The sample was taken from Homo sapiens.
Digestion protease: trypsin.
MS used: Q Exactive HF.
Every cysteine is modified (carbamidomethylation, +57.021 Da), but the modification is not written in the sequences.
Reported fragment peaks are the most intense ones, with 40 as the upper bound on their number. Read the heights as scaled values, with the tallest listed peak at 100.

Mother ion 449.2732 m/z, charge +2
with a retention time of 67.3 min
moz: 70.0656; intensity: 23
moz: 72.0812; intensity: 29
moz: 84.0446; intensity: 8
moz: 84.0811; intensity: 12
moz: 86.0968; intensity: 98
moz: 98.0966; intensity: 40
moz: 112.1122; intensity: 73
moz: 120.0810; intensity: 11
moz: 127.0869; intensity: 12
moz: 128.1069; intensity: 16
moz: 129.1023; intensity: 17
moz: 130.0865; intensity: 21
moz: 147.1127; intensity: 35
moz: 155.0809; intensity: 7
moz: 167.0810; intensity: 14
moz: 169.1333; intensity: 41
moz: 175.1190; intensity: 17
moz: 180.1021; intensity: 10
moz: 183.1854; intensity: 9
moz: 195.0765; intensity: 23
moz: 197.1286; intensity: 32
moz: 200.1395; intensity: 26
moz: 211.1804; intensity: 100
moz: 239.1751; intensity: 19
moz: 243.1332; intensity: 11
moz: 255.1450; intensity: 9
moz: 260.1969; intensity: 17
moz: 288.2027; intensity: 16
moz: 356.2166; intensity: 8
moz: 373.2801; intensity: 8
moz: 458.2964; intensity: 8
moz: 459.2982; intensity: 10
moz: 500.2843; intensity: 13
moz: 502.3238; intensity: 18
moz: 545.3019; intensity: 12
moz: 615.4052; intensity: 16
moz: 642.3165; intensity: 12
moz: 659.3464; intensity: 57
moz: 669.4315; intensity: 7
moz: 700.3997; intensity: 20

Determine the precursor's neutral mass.
(m/z − 1.00728) × 2 = 896.532 Da.

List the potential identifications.
[+26.0157]-QGALELIK
Match confidence: 85%
Close rivals: another sequence or form (prob. 15%)

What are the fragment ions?
y1 +K 147.11
y2 +I 260.20
y3 +L 373.28
y4 +E 502.32
y5 +L 615.41
b1 +[+26.0157]-Q 155.08
y1-H2O 129.10
y1-NH3 130.09
b2-NH3 195.08
a1 127.09
a3 255.15
internal LEL 356.22
Imm-E-H2O 84.04
Imm-K-NH3 84.08
Imm-L/I 86.10